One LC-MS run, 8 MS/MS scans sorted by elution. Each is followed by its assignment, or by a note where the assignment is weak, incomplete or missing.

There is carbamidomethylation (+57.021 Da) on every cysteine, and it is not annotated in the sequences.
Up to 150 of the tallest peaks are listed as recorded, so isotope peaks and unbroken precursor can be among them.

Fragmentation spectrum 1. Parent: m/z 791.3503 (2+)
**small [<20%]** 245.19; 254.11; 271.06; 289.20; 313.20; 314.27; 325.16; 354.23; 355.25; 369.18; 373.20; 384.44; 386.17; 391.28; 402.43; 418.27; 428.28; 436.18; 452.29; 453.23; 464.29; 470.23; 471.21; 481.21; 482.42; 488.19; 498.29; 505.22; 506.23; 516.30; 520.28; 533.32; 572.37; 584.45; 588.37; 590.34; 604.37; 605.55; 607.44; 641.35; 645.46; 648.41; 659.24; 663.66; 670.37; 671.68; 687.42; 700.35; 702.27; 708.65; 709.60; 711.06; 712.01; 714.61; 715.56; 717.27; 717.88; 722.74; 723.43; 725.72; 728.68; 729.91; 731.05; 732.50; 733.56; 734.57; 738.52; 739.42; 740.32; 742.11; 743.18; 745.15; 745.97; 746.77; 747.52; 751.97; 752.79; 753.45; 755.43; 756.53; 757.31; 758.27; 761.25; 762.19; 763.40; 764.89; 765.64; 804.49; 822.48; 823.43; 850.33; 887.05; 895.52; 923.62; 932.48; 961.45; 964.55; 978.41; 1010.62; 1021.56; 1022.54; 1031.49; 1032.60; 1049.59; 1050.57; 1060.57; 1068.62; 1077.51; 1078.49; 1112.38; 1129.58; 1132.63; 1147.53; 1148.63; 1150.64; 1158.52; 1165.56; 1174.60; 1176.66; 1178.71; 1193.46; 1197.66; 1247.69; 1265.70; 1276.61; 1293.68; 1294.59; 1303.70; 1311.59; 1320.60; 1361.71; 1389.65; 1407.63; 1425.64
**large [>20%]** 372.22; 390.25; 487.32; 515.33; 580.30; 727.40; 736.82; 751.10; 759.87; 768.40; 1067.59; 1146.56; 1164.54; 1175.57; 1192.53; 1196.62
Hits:
1. NRDEGS[+27.9949]YQVDQSR 0.75
2. something unlisted 0.25
Labelled peaks: 245.19 y2-NH3, 254.11 b2-NH3, 369.18 b3-NH3, 372.22 y3-H2O, 386.17 b3, 390.25 y3, 391.28 y3 isotope, 487.32 a4 or y4-H2O, 498.29 b4-NH3, 505.22 y4, 506.23 y4 isotope, 515.33 b4, 516.30 b4 isotope, 572.37 b5, 604.37 y5, 605.55 y5 isotope, 670.37 b6-NH3, 687.42 b6, 732.50 y6, 733.56 y6 isotope, 734.57 y12++, 850.33 b7, 895.52 y7, 961.45 b8-NH3, 978.41 b8, 1049.59 y9-H2O or a9, 1060.57 b9-NH3, 1067.59 y9, 1068.62 y9 isotope, 1077.51 b9, 1078.49 b9 isotope, 1164.54 a10, 1174.60 b10-H2O, 1175.57 b10-NH3, 1176.66 b10-NH3 isotope, 1192.53 b10, 1193.46 b10 isotope, 1196.62 y10, 1197.66 y10 isotope, 1293.68 y11-H2O, 1294.59 y11-NH3, 1311.59 y11, 1320.60 b11, 1389.65 b12-H2O, 1407.63 b12

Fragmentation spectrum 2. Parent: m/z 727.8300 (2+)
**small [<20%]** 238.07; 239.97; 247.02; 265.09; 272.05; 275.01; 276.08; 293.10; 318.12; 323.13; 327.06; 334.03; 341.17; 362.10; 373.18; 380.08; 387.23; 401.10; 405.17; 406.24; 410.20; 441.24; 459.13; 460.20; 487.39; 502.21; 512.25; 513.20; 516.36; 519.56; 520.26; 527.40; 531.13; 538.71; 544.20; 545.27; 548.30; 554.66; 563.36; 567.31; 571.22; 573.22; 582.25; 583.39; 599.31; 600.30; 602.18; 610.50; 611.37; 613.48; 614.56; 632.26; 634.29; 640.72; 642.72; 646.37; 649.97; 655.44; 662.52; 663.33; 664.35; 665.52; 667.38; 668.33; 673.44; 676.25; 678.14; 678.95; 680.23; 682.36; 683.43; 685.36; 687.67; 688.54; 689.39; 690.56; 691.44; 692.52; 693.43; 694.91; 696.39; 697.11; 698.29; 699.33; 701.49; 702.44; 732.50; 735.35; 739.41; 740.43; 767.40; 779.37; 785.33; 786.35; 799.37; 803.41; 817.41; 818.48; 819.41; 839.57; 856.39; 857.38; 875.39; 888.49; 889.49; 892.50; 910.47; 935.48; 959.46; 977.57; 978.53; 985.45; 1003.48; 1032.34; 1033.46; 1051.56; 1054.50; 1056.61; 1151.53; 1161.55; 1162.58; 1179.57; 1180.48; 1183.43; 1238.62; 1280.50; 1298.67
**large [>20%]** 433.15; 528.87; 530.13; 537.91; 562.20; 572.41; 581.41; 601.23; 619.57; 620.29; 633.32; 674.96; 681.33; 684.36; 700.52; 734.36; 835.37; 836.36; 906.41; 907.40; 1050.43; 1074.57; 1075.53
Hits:
1. RDEGSYQVDETR 0.99
Labelled peaks: 276.08 y2, 373.18 a3, 387.23 y3-H2O, 405.17 y3, 406.24 y3 isotope, 441.24 b4-NH3, 520.26 y4, 601.23 y5-H2O, 602.18 y5-H2O isotope, 619.57 y5, 819.41 b7-NH3, 892.50 y7-H2O, 910.47 y7, 935.48 b8, 1033.46 b9-NH3, 1050.43 b9, 1051.56 b9 isotope, 1054.50 y9, 1161.55 b10-H2O, 1162.58 b10-H2O isotope, 1179.57 b10, 1180.48 b10 isotope, 1298.67 y11

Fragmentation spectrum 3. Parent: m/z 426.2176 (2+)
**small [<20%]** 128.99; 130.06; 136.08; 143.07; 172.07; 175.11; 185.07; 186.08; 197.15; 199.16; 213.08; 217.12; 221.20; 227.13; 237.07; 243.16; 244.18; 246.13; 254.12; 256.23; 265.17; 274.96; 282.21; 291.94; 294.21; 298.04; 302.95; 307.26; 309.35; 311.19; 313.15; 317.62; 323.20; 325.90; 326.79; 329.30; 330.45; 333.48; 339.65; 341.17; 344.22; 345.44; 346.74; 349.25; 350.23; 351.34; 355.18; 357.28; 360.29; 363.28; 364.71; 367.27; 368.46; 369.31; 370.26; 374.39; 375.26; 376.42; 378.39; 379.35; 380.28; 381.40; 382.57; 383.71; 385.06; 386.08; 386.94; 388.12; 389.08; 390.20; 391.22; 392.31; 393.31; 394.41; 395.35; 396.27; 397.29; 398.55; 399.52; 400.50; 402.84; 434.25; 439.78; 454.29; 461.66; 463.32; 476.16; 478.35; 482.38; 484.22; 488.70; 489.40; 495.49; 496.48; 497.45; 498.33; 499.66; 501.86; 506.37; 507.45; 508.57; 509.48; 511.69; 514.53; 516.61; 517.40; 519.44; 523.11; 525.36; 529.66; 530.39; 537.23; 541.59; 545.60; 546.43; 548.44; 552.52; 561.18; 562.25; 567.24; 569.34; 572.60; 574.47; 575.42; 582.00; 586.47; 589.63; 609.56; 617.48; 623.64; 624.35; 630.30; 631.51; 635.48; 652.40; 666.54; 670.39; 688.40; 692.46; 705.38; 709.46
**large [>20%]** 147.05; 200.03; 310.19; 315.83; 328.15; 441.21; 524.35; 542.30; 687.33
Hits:
1. [+27.9949]-GGGQITYK 0.90
Labelled peaks: 136.08 Y immonium, 143.07 b2, 147.05 y1, 172.07 a3, 200.03 b3, 310.19 y2, 328.15 b4, 355.18 y6++, 383.71 y7++, 441.21 b5, 524.35 y4, 525.36 y4 isotope, 542.30 b6, 652.40 y5, 687.33 b7-H2O, 705.38 b7

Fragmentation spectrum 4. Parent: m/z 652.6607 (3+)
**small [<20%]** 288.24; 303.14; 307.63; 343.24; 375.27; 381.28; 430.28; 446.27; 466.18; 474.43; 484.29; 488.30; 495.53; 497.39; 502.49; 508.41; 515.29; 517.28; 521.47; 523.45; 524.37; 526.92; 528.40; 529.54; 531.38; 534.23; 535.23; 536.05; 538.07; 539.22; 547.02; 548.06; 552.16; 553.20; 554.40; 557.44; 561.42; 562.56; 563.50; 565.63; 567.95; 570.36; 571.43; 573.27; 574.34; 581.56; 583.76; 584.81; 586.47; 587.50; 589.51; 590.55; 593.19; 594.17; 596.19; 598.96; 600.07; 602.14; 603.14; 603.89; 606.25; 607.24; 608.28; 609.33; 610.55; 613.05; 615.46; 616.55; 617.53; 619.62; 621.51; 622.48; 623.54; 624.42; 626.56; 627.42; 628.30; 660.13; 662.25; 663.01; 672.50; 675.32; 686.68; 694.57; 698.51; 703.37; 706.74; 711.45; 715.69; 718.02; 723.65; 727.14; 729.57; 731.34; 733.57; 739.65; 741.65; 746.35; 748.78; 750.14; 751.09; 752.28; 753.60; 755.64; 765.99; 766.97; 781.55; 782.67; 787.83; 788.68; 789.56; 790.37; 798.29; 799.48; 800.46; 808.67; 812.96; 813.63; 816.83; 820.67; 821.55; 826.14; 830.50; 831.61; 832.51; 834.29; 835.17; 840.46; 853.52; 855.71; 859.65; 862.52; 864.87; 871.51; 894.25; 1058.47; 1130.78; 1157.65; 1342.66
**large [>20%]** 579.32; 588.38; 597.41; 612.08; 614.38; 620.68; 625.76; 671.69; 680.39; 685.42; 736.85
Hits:
1. ASEPVLTQTSEQAPSSAPR 0.99
Labelled peaks: 288.24 b3, 343.24 y3, 430.28 y4, 484.29 b5, 517.28 y5, 579.32 b6-H2O, 597.41 b6, 614.38 y6, 615.46 y6 isotope, 663.01 b13-H2O++, 680.39 y13++, 685.42 y7, 698.51 b7, 736.85 y14++, 826.14 y16-H2O++, 835.17 y16++, 1342.66 b13

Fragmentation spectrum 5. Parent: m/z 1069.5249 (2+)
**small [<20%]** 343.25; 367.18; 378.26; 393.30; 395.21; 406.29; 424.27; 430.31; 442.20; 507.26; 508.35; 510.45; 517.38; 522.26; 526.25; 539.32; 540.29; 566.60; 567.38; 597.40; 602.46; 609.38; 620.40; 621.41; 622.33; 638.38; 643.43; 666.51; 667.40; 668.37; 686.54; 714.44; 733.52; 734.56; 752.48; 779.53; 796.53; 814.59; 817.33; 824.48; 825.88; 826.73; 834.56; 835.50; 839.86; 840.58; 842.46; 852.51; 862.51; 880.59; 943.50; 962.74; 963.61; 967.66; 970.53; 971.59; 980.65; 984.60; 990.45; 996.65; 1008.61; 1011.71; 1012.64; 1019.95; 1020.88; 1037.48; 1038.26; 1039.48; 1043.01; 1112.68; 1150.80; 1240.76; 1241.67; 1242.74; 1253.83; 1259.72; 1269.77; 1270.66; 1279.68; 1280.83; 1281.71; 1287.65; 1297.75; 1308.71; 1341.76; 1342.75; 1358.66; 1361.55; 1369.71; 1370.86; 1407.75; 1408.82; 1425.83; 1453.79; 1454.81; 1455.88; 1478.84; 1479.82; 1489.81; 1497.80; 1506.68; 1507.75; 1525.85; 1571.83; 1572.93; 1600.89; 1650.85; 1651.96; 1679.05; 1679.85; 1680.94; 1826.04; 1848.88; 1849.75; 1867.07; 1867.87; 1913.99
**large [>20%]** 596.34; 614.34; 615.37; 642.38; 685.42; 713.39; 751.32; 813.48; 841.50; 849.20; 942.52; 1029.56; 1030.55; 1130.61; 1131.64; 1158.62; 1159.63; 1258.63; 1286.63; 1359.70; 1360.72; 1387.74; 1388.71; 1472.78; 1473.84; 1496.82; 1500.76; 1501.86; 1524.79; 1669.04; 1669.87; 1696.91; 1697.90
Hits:
1. GPASEPVLTQT[+27.9949]SEQAPSSAPR 0.75
2. GPASEPVLT[+27.9949]QTSEQAPSSAPR 0.15
These differ only in where the modification sits.
Labelled peaks, taking the likeliest candidate: 343.25 y3, 424.27 b5-H2O, 430.31 y4, 442.20 b5, 517.38 y5, 539.32 b6, 596.34 y6-H2O, 614.34 y6, 615.37 y6 isotope, 620.40 b7-H2O, 638.38 b7, 685.42 y7, 686.54 y7 isotope, 733.52 b8-H2O, 734.56 b8-H2O isotope, 751.32 b8 or y14++, 796.53 y8-NH3, 813.48 y8, 814.59 y8 isotope, 824.48 a9, 834.56 b9-H2O, 849.20 y16++, 852.51 b9, 942.52 y9, 943.50 y9 isotope, 980.65 b10, 1029.56 y10, 1030.55 y10 isotope, 1158.62 y11, 1159.63 y11 isotope, 1286.63 y12, 1287.65 y12 isotope, 1297.75 a13, 1308.71 b13-NH3, 1369.71 y13-H2O, 1370.86 y13-H2O isotope, 1387.74 y13, 1388.71 y13 isotope, 1453.79 b14, 1496.82 a15, 1500.76 y14, 1501.86 y14 isotope, 1506.68 b15-H2O, 1507.75 b15-NH3, 1524.79 b15, 1525.85 b15 isotope, 1696.91 y16, 1697.90 y16 isotope, 1826.04 y17, 1848.88 b19-H2O, 1849.75 b19-H2O isotope, 1867.07 b19

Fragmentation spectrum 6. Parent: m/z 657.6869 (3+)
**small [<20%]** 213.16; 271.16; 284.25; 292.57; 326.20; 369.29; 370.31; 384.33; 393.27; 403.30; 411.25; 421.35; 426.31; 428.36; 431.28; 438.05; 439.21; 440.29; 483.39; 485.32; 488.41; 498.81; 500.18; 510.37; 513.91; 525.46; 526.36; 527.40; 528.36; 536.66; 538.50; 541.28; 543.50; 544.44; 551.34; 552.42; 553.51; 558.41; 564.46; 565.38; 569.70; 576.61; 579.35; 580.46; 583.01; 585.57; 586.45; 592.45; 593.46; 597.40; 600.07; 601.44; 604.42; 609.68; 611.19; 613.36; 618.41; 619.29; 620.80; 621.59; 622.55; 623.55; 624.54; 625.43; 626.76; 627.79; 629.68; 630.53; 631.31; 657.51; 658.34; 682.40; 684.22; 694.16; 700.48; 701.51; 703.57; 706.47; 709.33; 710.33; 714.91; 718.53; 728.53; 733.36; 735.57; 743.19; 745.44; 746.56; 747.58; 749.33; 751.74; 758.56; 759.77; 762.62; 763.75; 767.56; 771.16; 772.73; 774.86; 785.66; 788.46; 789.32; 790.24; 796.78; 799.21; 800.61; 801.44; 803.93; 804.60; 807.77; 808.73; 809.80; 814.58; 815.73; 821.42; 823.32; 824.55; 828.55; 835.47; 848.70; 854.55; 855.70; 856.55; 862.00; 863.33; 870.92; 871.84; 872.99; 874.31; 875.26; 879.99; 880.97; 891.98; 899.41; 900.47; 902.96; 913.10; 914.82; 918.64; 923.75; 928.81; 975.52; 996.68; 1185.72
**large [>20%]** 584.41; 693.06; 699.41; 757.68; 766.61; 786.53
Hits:
1. VLAFTS[+27.9949]VGDGPLSDPIQVK 0.55
2. VLAFT[+27.9949]SVGDGPLSDPIQVK 0.30
3. something unlisted 0.15
These differ only in where the modification sits.
Labelled peaks, taking the likeliest candidate: 213.16 b2, 284.25 b3, 431.28 b4, 498.81 y9++, 527.40 y10++, 584.41 y5, 585.57 y5 isotope, 593.46 b12++, 613.36 y12++, 627.79 b13-H2O++, 699.41 y6, 700.48 y6 isotope, 746.56 b7, 747.58 b7 isotope, 771.16 y15++, 786.53 y7, 879.99 y17++, 913.10 b18++, 975.52 b10, 996.68 y9, 1185.72 b12

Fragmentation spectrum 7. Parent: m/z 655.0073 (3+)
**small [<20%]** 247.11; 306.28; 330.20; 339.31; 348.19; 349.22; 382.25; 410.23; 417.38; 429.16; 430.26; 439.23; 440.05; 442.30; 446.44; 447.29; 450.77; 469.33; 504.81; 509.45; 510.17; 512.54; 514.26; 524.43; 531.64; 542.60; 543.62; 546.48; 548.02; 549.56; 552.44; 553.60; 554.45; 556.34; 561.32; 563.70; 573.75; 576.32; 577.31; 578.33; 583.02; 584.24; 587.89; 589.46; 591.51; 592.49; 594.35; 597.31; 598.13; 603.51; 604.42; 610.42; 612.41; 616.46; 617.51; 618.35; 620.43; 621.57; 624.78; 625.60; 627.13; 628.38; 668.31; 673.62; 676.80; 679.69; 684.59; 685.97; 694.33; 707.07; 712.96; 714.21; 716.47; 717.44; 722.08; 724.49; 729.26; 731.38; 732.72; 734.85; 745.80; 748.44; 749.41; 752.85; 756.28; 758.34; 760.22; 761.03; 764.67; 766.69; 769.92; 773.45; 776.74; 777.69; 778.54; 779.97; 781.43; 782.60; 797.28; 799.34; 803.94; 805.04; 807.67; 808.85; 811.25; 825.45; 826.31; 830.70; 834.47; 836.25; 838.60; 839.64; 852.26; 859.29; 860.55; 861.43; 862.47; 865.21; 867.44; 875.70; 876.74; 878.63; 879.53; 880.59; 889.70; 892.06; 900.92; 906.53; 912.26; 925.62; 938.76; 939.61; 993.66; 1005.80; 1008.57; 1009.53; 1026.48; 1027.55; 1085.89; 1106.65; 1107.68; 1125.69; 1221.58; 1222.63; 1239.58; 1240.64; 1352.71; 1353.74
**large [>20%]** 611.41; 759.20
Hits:
1. DMTVFS[+27.9949]GLFVGGLPPELR 0.85
2. something unlisted 0.15
Labelled peaks: 247.11 b2, 306.28 y5++, 348.19 b3, 429.16 b4-H2O, 430.26 b4-H2O isotope, 447.29 b4, 469.33 y9++, 611.41 y5, 612.41 y5 isotope, 724.49 y6, 759.20 y14++, 781.43 y7, 782.60 y7 isotope, 838.60 y8 or b16++, 861.43 b8-H2O, 862.47 b8-H2O isotope, 879.53 b8, 880.59 b8 isotope, 1026.48 b9, 1027.55 b9 isotope, 1125.69 b10, 1221.58 b12-H2O, 1222.63 b12-H2O isotope, 1239.58 b12, 1240.64 b12 isotope, 1352.71 b13, 1353.74 b13 isotope

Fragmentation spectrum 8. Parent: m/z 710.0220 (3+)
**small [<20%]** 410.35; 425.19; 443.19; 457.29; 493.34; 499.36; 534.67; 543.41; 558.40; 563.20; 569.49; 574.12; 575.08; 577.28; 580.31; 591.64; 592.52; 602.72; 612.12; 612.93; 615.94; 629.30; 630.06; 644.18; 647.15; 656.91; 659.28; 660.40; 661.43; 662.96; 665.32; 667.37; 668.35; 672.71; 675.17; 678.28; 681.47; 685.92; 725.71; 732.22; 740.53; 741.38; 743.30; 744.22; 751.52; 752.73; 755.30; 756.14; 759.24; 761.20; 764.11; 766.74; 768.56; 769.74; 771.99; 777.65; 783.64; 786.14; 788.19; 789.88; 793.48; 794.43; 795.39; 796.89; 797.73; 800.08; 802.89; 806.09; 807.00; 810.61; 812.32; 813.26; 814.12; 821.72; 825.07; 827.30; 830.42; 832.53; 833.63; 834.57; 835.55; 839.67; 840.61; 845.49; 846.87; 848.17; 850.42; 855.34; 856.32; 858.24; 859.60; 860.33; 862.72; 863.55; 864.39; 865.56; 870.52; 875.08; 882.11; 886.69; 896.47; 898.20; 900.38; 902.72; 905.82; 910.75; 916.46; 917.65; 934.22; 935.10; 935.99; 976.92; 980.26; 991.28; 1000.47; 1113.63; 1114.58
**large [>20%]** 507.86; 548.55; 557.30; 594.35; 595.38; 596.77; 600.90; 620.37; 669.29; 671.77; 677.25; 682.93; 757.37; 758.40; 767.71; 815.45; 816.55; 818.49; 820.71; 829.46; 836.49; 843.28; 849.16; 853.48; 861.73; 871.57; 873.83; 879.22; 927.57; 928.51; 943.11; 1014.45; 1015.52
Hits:
1. DQGRPFQGQVSGLYYN[+0.9840]GLK 0.85
2. something unlisted 0.15
Labelled peaks: 457.29 b4, 507.86 b9++, 557.30 b10++, 595.38 y5, 600.90 b11++, 620.37 b12-H2O++, 758.40 y6, 759.24 y6 isotope, 829.46 b7, 830.42 b7 isotope, 836.49 y15++, 871.57 y7, 928.51 y8, 943.11 y17++, 1014.45 b9, 1015.52 y9, 1113.63 b10

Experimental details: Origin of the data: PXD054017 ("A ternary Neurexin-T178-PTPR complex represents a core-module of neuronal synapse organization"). Organisms in this study: Mus musculus and Rattus norvegicus. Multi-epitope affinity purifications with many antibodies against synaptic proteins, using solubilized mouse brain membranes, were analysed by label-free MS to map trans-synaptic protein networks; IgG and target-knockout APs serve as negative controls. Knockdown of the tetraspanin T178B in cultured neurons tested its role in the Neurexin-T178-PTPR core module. Sample conditions: material: brain membrane fraction; treatment: affinity purification with anti-NRX1-3; method: Orbitrap Elite, CID top10. Proteolysis: trypsin. The peptide ions were fragmented by CID. The fragment scans are low resolution (about ±0.5 m/z).